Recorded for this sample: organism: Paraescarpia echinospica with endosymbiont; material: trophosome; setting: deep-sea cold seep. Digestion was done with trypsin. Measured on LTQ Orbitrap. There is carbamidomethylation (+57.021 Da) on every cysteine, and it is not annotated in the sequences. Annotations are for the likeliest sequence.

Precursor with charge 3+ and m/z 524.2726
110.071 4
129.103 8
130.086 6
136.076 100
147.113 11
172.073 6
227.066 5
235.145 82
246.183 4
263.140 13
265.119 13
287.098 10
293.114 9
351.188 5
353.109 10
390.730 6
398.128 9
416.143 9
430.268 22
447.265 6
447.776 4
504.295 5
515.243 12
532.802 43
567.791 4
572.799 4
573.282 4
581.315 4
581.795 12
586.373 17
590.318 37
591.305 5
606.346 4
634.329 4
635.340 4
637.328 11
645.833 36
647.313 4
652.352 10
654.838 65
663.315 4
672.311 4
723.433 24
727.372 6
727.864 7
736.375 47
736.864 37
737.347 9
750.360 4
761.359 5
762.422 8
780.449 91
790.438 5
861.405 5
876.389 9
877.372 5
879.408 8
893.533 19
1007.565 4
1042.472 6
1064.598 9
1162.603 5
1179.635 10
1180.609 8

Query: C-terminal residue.
K = lysine.

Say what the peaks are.
110.071  H immonium
129.103  y1-H2O
130.086  y1-NH3
136.076  Y immonium
147.113  y1
172.073  internal GN
235.145  a2
246.183  y2
263.140  b2
265.119  internal YE-CO
287.098  internal DGN
293.114  internal YE
351.188  internal GHR
390.730  y7^2
416.143  internal EDGN
430.268  y4
447.265  y8^2
504.295  y9^2
532.802  y10^2
581.315  y11-H2O^2
581.795  y11-NH3^2
586.373  y5
590.318  y11^2
645.833  y12-H2O^2
654.838  y12^2
663.315  b12^2
723.433  y6
727.372  y13-H2O^2
727.864  y13-NH3^2
736.375  y13^2
780.449  y7
893.533  y8
1007.565  y9
1064.598  y10
1162.603  y11-NH3
1179.635  y11

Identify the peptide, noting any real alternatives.
VYEDGNIGHRPSVK
How sure: 99%

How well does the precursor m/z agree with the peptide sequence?
Theory gives m/z 524.2706; the error is then +3.8 ppm.